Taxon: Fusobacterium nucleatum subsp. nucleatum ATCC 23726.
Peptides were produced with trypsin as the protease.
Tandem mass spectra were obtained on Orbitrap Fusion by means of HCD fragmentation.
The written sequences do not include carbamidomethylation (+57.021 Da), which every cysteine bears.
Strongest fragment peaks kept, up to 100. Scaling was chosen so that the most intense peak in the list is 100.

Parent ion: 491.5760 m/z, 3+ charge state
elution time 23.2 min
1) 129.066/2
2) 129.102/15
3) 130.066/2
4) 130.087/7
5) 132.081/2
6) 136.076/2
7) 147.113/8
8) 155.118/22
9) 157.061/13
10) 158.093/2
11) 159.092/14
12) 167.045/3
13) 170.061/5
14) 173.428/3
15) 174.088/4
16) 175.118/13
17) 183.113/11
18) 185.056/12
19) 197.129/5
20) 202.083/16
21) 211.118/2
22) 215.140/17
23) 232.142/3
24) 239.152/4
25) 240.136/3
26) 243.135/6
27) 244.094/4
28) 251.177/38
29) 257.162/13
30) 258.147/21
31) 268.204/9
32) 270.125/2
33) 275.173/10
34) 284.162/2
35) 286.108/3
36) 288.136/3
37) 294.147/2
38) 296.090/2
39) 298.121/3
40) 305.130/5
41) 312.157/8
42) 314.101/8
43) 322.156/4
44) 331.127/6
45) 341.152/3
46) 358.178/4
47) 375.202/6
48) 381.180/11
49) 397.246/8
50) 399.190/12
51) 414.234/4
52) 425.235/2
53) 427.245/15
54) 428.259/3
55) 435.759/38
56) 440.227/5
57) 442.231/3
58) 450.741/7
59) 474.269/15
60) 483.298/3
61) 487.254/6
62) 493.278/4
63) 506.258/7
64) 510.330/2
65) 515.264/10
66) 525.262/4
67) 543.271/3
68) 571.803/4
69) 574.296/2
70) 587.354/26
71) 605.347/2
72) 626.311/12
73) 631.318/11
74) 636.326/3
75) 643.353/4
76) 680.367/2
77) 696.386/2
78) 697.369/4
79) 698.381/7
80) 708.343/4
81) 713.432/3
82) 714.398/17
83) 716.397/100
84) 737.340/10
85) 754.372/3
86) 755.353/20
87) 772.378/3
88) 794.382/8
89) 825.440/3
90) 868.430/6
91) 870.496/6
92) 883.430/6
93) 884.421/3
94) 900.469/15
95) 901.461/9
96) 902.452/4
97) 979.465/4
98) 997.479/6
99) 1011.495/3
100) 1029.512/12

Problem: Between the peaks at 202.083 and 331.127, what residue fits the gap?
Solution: The step is 129.044; glutamate (E) has residue mass 129.043 and matches it.

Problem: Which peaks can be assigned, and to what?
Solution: 147.113 -> y1, 275.173 -> y2, 487.254 -> y4, 643.353 -> y5, 714.398 -> y6, 900.469 -> y7, 450.741 -> y7 2+, 1029.512 -> y8, 515.264 -> y8 2+, 571.803 -> y9 2+, 636.326 -> y10 2+, 202.083 -> b2, 331.127 -> b3, 129.102 -> y1-H2O, 130.087 -> y1-NH3, 257.162 -> y2-H2O, 258.147 -> y2-NH3, 696.386 -> y6-H2O, 697.369 -> y6-NH3, 442.231 -> y7-NH3 2+, 1011.495 -> y8-H2O, 506.258 -> y8-H2O 2+, 185.056 -> b2-NH3, 314.101 -> b3-NH3, 174.088 -> a2, 440.227 -> int ARPD, 543.271 -> int EWAR, 159.092 -> Imm-W

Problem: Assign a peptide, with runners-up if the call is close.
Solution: SNEIEWARPDQK
Probability: 0.99

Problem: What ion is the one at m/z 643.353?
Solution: The annotation at m/z 643.353 is y5, which stands for the last 5 residues (RPDQK), charge 1+.

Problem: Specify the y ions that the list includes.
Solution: y1, y2, y4, y5, y6, y7, y8, y9 and y10.

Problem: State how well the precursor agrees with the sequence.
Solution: Since the calculated m/z is 491.5758, the error works out to +0.4 ppm.

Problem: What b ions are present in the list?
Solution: b2 and b3.